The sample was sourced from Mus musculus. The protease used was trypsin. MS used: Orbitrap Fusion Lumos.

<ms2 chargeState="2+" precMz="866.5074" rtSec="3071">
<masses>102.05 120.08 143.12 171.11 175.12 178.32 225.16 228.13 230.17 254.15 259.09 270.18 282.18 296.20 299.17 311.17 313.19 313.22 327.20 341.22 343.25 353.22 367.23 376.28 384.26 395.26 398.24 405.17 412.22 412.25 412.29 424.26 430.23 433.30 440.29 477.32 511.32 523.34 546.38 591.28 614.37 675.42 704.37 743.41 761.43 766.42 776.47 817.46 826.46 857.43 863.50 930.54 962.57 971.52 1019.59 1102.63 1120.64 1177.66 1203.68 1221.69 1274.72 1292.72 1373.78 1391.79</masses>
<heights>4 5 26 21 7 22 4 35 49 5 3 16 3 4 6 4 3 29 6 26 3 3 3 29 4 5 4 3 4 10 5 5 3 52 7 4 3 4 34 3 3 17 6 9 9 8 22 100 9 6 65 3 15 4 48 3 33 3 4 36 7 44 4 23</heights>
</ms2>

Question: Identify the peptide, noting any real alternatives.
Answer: {"AVGIVATTGVSTEIGK[TMT6plex]": 0.99}

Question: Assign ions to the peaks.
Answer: 376.28 [y1], 433.30 [y2], 546.38 [y3], 675.42 [y4], 776.47 [y5], 863.50 [y6], 962.57 [y7], 1019.59 [y8], 1120.64 [y9], 1221.69 [y10], 1292.72 [y11], 1391.79 [y12], 171.11 [b2], 228.13 [b3], 341.22 [b4], 440.29 [b5], 511.32 [b6], 1102.63 [y9-H2O], 1203.68 [y10-H2O], 1274.72 [y11-H2O], 1373.78 [y12-H2O], 143.12 [a2], 313.22 [a4], 412.29 [a5], 270.18 [internal-VGI], 102.05 [immonium E], 230.17 [cleaved tag]